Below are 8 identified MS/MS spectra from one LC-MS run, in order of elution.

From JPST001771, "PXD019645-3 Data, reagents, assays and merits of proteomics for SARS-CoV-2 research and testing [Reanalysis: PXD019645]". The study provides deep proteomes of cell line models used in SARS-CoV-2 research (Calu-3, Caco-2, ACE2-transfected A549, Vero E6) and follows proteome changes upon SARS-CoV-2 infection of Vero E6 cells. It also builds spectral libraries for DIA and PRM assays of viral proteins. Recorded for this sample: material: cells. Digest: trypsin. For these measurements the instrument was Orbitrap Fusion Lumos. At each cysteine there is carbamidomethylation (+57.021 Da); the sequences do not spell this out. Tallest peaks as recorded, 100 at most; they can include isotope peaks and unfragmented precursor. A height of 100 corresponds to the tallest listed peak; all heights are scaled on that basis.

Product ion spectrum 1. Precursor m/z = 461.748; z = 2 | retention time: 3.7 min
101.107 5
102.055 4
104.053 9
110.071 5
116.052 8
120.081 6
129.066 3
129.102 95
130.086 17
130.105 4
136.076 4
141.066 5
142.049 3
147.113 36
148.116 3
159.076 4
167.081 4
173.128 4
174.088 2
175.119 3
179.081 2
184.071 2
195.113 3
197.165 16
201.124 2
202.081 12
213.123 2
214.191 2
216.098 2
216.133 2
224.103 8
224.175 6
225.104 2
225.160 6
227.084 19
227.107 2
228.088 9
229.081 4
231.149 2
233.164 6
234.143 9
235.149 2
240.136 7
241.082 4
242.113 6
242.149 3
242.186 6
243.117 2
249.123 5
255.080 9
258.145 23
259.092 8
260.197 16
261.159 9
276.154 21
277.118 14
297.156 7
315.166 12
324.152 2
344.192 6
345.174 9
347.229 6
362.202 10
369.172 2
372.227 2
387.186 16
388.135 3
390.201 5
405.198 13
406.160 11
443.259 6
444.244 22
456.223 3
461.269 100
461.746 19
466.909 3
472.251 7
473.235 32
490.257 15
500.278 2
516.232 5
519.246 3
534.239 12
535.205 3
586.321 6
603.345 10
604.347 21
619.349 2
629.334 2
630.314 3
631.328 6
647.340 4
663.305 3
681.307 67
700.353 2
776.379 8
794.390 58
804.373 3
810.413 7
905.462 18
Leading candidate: KLFEEEK
Match probability: 99%
Mods: none; Bond coverage: 6 of 6; Order not shown by the fragments: none
Assigned peaks: 101.107 is a1, 102.055 is Imm-E, 120.081 is Imm-F, 129.102 is y1-18, 130.086 is y1-17, 130.105 is y1-18 M+1, 147.113 is y1, 148.116 is y1 M+1, 214.191 is a2, 224.175 is b2-18, 225.160 is b2-17, 242.186 is b2, 258.145 is y2-18, 276.154 is y2, 315.166 is b5-18(2+), 372.227 is b3-17, 387.186 is y3-18, 388.135 is int(EEE), 390.201 is int(LFE), 405.198 is y3, 406.160 is int(FEE), 461.746 is prec(2+), 516.232 is y4-18, 519.246 is int(LFEE), 534.239 is y4, 535.205 is int(FEEE), 629.334 is b5-18, 630.314 is b5-17, 647.340 is b5, 681.307 is y5, 776.379 is b6, 794.390 is y6

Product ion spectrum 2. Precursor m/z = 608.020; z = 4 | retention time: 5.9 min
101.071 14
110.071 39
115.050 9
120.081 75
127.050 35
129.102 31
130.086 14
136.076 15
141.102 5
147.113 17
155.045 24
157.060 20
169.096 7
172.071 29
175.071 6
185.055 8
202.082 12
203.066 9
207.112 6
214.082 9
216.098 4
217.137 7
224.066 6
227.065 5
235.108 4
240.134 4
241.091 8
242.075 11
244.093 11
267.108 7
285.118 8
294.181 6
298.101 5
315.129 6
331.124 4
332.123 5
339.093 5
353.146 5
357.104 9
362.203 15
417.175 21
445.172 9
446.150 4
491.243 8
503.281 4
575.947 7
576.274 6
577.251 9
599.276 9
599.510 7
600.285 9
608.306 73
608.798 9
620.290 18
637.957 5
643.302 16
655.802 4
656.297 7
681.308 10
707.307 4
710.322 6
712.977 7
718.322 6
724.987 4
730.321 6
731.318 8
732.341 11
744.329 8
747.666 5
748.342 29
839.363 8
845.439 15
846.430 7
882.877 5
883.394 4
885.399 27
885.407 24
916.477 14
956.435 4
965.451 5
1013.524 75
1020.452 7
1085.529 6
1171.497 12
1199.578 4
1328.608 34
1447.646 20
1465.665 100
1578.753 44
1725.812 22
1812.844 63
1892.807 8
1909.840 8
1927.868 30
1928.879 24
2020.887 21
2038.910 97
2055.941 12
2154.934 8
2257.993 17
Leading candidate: GNSDQDSFLHENSLHQEESQK
Match probability: 99%
Mods: none; Bond coverage: 17 of 20; Order not shown by the fragments: G1-N2, S3-D4, S13-L14
Assigned peaks: 101.071 is Imm-Q, 110.071 is Imm-H, 120.081 is Imm-F, 129.102 is y1-18, 130.086 is y1-17, 147.113 is y1, 155.045 is b2-17, 172.071 is b2, 175.071 is int(SD-28), 185.055 is int(SD-18), 202.082 is int(NS), 203.066 is int(SD), 207.112 is int(SF-28), 216.098 is int(SQ), 235.108 is int(SF), 241.091 is b3-18, 242.075 is b3-17, 244.093 is int(DQ), 267.108 is int(HE), 331.124 is int(SDQ), 357.104 is b4-17, 362.203 is y3, 446.150 is int(SDQD), 491.243 is y4, 575.947 is y14(3+), 600.285 is y10(2+), 620.290 is y5, 643.302 is y16(3+), 655.802 is y11-18(2+), 656.297 is y11-17(2+), 731.318 is y6-17, 748.342 is y6, 885.407 is y7, 1085.529 is y9, 1199.578 is y10, 1328.608 is y11, 1447.646 is y12-18, 1465.665 is y12, 1578.753 is y13, 1725.812 is y14, 1812.844 is y15, 1909.840 is y16-18, 1927.868 is y16, 1928.879 is y16 M+1, 2038.910 is y17-17, 2055.941 is y17, 2154.934 is b19, 2257.993 is y19

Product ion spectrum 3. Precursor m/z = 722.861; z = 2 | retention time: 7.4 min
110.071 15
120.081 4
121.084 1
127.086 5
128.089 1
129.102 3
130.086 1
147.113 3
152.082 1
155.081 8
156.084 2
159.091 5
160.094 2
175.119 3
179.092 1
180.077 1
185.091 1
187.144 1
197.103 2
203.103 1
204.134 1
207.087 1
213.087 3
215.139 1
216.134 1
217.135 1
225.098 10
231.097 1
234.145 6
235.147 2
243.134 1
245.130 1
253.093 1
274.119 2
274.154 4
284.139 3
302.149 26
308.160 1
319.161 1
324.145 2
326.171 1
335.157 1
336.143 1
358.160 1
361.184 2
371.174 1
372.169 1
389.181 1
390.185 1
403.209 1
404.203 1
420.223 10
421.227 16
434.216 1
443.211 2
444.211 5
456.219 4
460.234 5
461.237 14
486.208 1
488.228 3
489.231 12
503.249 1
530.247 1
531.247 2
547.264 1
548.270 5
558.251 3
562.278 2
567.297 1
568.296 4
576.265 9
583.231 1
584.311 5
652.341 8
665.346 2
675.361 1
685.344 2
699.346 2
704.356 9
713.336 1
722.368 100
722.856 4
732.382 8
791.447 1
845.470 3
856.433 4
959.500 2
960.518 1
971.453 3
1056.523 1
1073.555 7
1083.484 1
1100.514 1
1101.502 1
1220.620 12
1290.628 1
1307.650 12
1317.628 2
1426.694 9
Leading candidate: HSFNNLGIQCVR
Match probability: 99%
Mods: only the fixed ones; Bond coverage: 10 of 11; Order not shown by the fragments: C10-V11
Assigned peaks: 110.071 is Imm-H, 120.081 is Imm-F, 121.084 is Imm-F M+1, 175.119 is y1, 197.103 is a2, 207.087 is b2-18, 225.098 is b2, 372.169 is b3, 434.216 is y3, 486.208 is b4, 562.278 is y4, 583.231 is b5-17, 675.361 is y5, 685.344 is a6, 713.336 is b6, 722.856 is prec(2+), 732.382 is y6, 845.470 is y7, 959.500 is y8, 1056.523 is y9-17, 1073.555 is y9, 1220.620 is y10, 1290.628 is y11-17, 1307.650 is y11

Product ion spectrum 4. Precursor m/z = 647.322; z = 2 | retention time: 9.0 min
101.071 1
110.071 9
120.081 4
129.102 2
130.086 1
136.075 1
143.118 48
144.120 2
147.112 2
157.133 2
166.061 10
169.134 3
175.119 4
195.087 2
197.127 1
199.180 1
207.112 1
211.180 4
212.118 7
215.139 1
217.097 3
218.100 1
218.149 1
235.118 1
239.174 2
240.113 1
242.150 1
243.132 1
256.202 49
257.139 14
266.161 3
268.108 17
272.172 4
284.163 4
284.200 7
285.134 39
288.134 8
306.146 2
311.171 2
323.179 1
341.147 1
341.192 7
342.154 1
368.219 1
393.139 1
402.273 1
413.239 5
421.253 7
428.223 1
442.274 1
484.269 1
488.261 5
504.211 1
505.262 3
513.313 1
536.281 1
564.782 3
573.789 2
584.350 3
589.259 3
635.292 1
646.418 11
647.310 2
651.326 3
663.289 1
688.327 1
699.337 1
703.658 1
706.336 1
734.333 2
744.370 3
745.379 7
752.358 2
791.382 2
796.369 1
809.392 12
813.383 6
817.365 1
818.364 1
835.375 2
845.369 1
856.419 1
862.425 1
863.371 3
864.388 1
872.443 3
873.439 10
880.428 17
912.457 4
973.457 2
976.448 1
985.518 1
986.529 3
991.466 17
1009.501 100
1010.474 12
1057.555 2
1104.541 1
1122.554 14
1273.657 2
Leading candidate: FHPVNYDVFR
Match probability: 99%
Mods: none; Bond coverage: 8 of 9; Order not shown by the fragments: V8-F9
Assigned peaks: 110.071 is Imm-H, 120.081 is Imm-F, 136.075 is Imm-Y, 175.119 is y1, 257.139 is a2, 285.134 is b2, 311.171 is int(PVN), 393.139 is int(NYD), 421.253 is y3, 505.262 is y8(2+), 536.281 is y4, 564.782 is y9-18(2+), 573.789 is y9(2+), 589.259 is int(PVNYD), 688.327 is int(PVNYDV), 699.337 is y5, 796.369 is y6-17, 813.383 is y6, 912.457 is y7, 1009.501 is y8

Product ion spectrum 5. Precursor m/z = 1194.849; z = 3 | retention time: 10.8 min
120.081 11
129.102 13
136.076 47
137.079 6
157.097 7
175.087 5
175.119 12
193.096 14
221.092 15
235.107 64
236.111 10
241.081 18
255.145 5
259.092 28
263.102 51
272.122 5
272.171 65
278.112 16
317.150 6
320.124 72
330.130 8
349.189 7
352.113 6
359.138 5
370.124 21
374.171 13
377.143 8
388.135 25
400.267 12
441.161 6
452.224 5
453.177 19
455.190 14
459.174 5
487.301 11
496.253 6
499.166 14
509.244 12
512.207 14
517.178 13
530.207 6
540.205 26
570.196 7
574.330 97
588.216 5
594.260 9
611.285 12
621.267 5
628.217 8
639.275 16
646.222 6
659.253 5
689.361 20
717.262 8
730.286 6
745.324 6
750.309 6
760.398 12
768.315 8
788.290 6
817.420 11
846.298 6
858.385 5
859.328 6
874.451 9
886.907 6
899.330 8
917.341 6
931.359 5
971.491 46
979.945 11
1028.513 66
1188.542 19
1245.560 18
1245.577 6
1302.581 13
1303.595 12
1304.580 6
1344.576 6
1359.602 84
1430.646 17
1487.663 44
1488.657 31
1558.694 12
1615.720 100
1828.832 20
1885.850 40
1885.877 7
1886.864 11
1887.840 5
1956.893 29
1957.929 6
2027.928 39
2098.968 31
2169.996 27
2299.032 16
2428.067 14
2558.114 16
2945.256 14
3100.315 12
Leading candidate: DFGYGVEEEEEEAAAAGGGVGAGAGGGCGPGGADSSKPR
Match probability: 98%
Mods: only the fixed ones; Bond coverage: 32 of 38; Order not shown by the fragments: D1-F2, G18-V20, P30-G31
Assigned peaks: 120.081 is Imm-F, 129.102 is int(GV-28), 136.076 is Imm-Y, 137.079 is Imm-Y M+1, 157.097 is int(GV), 175.119 is y1, 193.096 is int(GY-28), 221.092 is int(GY), 235.107 is a2, 236.111 is a2 M+1, 241.081 is int(EE-18), 255.145 is y2-17, 259.092 is int(EE), 263.102 is b2, 272.122 is int(EAA), 272.171 is y2, 278.112 is int(GYG), 320.124 is b3, 330.130 is int(EEA), 370.124 is int(EEE-18), 388.135 is int(EEE), 400.267 is y3, 459.174 is int(EEEA), 487.301 is y4, 517.178 is int(EEEE), 540.205 is b5, 574.330 is y5, 611.285 is a6, 621.267 is b6-18, 639.275 is b6, 689.361 is y6, 750.309 is b7-18, 760.398 is y7, 768.315 is b7, 817.420 is y8, 971.491 is y10, 1028.513 is y11, 1188.542 is y12, 1245.560 is y13, 1302.581 is y14, 1303.595 is y14 M+1, 1359.602 is y15, 1430.646 is y16, 1487.663 is y17, 1488.657 is y17 M+1, 1558.694 is y18, 1615.720 is y19, 1828.832 is y22, 1885.850 is y23, 1886.864 is y23 M+1, 1956.893 is y24, 2027.928 is y25, 2098.968 is y26, 2169.996 is y27, 2299.032 is y28, 2428.067 is y29, 3100.315 is y35

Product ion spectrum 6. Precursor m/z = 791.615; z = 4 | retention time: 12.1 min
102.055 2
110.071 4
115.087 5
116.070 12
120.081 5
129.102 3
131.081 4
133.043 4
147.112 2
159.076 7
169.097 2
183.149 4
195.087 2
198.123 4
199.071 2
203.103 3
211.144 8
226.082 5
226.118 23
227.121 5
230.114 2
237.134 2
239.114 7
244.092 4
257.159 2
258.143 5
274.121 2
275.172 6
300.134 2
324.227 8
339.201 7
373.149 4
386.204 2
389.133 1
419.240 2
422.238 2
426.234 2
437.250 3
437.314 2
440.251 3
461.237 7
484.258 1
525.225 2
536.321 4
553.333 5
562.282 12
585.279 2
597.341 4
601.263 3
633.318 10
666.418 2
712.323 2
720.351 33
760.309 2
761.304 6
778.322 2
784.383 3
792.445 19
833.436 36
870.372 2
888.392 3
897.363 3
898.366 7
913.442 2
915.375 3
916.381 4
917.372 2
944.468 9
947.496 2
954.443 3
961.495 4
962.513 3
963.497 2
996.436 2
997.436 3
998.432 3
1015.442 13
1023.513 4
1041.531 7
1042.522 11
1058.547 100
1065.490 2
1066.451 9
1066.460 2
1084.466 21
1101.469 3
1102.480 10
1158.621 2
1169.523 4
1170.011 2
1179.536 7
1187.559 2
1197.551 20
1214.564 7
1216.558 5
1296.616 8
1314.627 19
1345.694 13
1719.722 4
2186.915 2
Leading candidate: SAAPLIICPMSGIDGFSGHVGNHGHSMETSP
Match probability: 90%
Mods: only the fixed ones; Bond coverage: 7 of 30; Order not shown by the fragments: S1-A2, P4-L5, C8-T29
Assigned peaks: 102.055 is Imm-E, 110.071 is Imm-H, 116.070 is y1, 120.081 is Imm-F, 131.081 is a2, 133.043 is Imm-C(cam), 159.076 is b2, 203.103 is y2, 230.114 is b3, 422.238 is b5-18, 440.251 is b5, 553.333 is b6, 666.418 is b7, 1719.722 is y17-18

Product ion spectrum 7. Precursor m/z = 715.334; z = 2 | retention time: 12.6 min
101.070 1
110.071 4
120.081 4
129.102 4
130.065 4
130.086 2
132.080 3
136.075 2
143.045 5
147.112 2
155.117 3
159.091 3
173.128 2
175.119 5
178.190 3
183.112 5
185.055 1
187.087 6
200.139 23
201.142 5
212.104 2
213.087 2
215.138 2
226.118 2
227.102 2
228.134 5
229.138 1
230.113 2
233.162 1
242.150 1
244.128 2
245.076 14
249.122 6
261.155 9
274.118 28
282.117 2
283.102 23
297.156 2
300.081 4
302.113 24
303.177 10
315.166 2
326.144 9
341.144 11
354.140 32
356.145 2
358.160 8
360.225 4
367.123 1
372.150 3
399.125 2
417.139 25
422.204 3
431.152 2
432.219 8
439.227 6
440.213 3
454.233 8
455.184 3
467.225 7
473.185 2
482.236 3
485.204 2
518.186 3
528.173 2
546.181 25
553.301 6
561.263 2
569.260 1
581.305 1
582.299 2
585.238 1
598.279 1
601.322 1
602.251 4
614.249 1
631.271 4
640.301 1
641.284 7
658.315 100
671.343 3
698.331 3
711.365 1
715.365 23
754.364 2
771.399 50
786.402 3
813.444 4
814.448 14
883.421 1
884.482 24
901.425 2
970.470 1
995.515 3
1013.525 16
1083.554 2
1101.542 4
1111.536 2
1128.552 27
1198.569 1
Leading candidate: DWDEIIPEEQR
Match probability: 99%
Mods: none; Bond coverage: 9 of 10; Order not shown by the fragments: D1-W2
Assigned peaks: 101.070 is Imm-Q, 159.091 is Imm-W, 175.119 is y1, 227.102 is int(PE), 245.076 is int(DE), 274.118 is a2, 302.113 is b2, 303.177 is y2, 356.145 is int(PEE), 358.160 is int(DEI), 399.125 is b3-18, 417.139 is b3, 431.152 is int(WDE), 432.219 is y3, 518.186 is a4, 528.173 is b4-18, 546.181 is b4, 561.263 is y4, 640.301 is y5-18, 641.284 is y5-17, 658.315 is y5, 771.399 is y6, 884.482 is y7, 995.515 is y8-18, 1013.525 is y8, 1128.552 is y9

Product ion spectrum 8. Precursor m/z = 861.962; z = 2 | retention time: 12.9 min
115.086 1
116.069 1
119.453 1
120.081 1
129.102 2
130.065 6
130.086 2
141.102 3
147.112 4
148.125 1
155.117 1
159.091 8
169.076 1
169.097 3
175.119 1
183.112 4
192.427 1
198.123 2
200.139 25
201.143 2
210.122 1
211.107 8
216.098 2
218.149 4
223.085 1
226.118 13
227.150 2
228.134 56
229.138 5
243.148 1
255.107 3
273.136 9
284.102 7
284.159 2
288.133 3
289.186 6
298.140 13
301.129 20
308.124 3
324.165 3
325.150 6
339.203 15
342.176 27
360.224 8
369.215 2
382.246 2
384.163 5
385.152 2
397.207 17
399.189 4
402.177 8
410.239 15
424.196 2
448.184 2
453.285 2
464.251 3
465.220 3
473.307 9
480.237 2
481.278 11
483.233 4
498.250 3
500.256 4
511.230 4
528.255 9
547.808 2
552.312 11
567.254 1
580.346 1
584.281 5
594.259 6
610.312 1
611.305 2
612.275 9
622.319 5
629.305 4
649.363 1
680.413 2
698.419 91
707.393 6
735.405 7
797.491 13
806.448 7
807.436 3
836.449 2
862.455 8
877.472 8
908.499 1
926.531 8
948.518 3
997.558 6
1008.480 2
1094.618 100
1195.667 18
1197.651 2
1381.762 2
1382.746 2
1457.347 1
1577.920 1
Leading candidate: NLNWTPAEVPQLAAAK
Match probability: 99%
Mods: none; Bond coverage: 13 of 15; Order not shown by the fragments: N1-L2, P10-Q11
Assigned peaks: 129.102 is y1-18, 130.086 is y1-17, 141.102 is int(PA-28), 147.112 is y1, 159.091 is Imm-W, 169.097 is int(PA), 198.123 is int(PQ-28), 200.139 is a2, 201.143 is a2 M+1, 210.122 is b2-18, 211.107 is b2-17, 218.149 is y2, 226.118 is int(PQ), 228.134 is b2, 229.138 is b2 M+1, 273.136 is int(NW-28), 288.133 is int(WT), 289.186 is y3, 298.140 is int(PAE), 301.129 is int(NW), 324.165 is b3-18, 325.150 is b3-17, 339.203 is int(PQL), 342.176 is b3, 360.224 is y4, 384.163 is int(NWT-18), 397.207 is int(PAEV), 399.189 is int(TPAE), 402.177 is int(NWT), 410.239 is int(PQLA), 473.307 is y5, 481.278 is int(PQLAA), 511.230 is b4-17, 528.255 is b4, 547.808 is y11(2+), 552.312 is int(PQLAAA), 612.275 is b5-17, 622.319 is int(PAEVPQ), 629.305 is b5, 698.419 is y7, 797.491 is y8, 926.531 is y9, 997.558 is y10, 1008.480 is b9-17, 1094.618 is y11, 1195.667 is y12